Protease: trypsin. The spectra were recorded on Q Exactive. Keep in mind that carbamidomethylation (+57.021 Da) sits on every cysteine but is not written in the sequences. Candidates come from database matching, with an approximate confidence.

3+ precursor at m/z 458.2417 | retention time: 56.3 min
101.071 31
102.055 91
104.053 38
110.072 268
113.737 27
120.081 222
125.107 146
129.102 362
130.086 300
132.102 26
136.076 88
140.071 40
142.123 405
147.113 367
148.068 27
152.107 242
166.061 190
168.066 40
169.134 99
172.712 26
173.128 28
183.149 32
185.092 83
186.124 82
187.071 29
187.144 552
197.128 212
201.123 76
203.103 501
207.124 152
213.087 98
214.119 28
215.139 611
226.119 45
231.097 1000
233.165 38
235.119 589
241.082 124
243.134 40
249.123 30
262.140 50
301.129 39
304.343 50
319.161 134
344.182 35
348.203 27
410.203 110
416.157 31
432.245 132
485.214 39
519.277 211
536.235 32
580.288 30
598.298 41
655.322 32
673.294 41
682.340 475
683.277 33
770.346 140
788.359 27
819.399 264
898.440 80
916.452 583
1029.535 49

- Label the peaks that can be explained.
  147.113 (y1 +K); 262.140 (y2 +D); 319.161 (y3 +G); 432.245 (y4 +L); 519.277 (y5 +S); 682.340 (y6 +Y); 819.399 (y7 +H); 410.203 (y7 2+); 916.452 (y8 +P); 1029.535 (y9 +L); 215.139 (b2 +LT); 344.182 (b3 +E); 129.102 (y1-H2O); 130.086 (y1-NH3); 898.440 (y8-H2O); 197.128 (b2-H2O); 187.144 (a2); 173.128 (internal SL-CO); 201.123 (internal SL); 203.103 (internal TE-CO); 207.124 (internal PH-CO); 213.087 (internal TE-H2O); 231.097 (internal TE); 235.119 (internal PH); 243.134 (internal EL); 301.129 (internal HY); 348.203 (internal LPH); 485.214 (internal PHYS); 598.298 (internal PHYSL); 655.322 (internal PHYSLG); 102.055 (imm. E); 110.072 (imm. H); 136.076 (imm. Y)

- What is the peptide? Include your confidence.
  1) LTELPHYSLGDK, probability 99%

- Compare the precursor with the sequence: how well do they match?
  The m/z calculates to 458.2418, so the error is -0.1 ppm.

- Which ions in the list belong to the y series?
  y1, y2, y3, y4, y5, y6, y7, y8 and y9.

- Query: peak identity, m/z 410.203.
  m/z 410.203 represents y7 2+, namely the last 7 residues (HYSLGDK), charge 2+.

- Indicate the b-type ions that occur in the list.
  b2 and b3.